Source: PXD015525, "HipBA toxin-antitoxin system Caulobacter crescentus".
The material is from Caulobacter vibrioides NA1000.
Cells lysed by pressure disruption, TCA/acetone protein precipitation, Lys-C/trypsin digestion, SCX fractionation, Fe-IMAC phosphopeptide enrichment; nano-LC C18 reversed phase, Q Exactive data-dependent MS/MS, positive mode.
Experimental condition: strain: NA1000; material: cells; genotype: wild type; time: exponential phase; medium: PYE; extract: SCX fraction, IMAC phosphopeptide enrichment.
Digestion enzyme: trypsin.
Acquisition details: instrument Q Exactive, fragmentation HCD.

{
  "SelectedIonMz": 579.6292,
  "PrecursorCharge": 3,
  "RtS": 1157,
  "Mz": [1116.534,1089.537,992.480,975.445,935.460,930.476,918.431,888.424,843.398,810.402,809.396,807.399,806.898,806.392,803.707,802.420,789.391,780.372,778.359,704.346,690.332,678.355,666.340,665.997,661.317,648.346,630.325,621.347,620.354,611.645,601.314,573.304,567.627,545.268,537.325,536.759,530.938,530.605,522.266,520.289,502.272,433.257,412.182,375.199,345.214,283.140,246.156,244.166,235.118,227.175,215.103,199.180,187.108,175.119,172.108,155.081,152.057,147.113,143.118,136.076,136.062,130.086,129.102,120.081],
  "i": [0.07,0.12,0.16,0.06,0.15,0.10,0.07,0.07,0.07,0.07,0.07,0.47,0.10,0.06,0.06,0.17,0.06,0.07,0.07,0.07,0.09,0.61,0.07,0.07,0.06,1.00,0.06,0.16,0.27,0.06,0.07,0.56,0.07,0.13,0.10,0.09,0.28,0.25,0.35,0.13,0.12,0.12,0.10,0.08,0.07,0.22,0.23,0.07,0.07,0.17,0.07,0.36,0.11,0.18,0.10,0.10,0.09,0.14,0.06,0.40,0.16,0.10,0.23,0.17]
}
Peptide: RYLSQPGQEGVFEAR
Match probability: 99%
Also possible: none close
Modifications: none | Calculated mass: 1735.8642 Da | Precursor error: +0.9 ppm | Organism: Caulobacter vibrioides | Precursor neutral mass: 1735.866 Da | Stretches of unproven order: R1-L3
Ions assigned: 120.081 = imm. F, 136.076 = imm. Y, 155.081 = int PG, 175.119 = y1, 246.156 = y2, 283.140 = int QPG, 375.199 = y3, 412.182 = int PGQE, 433.257 = b3, 502.272 = b4-H2O, 520.289 = b4, 522.266 = y4, 536.759 = y10-NH3++, 545.268 = y10++, 620.354 = a5, 648.346 = b5, 678.355 = y6, 789.391 = y7-H2O, 802.420 = b7, 807.399 = y7, 918.431 = y8-NH3, 930.476 = b8, 935.460 = y8, 975.445 = y9-NH3, 992.480 = y9, 1089.537 = y10, 1116.534 = b10